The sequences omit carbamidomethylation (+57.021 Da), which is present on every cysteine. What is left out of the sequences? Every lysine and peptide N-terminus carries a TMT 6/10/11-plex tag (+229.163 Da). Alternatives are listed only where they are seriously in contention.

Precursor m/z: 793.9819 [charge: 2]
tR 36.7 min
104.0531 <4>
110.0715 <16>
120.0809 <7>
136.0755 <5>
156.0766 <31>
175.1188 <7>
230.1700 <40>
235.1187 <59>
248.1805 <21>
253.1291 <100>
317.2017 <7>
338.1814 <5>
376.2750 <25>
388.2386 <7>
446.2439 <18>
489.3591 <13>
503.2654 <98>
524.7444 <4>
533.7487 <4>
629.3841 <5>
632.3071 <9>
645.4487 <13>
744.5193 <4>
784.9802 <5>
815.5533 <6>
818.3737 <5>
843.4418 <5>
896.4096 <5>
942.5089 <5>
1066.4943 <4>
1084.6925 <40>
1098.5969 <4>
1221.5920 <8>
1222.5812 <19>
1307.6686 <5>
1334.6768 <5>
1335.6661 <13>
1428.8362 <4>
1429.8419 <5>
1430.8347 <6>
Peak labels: y1 at 376.28, y2 at 489.36, y4 at 645.45, y5 at 744.52, y6 at 815.55, y9 at 1084.69, b1 at 317.20, b2 at 388.24, b3 at 503.27, b7 at 843.44, b8 at 942.51, b10 at 1098.60, prec-H2O²⁺ at 784.98, whole tag at 230.17
Best match: SADPTAAVGVLK
Match confidence: firm
Molecular formula: C65[13C]8H125N15[15N]2O21
Monoisotopic mass: 1585.9445 Da
Precursor mass error: +3.0 ppm
Cleavages seen: 8 of 11
Order taken from the database: P4-A6, G9-V10

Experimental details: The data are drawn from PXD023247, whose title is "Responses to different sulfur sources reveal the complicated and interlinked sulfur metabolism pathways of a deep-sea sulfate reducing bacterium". Derived from Oceanidesulfovibrio marinus. Experimental condition: run type: fraction series; strain: CS1; material: cells. Protease for the digest: trypsin. Precursors were fragmented using HCD; instrument: Q Exactive Plus.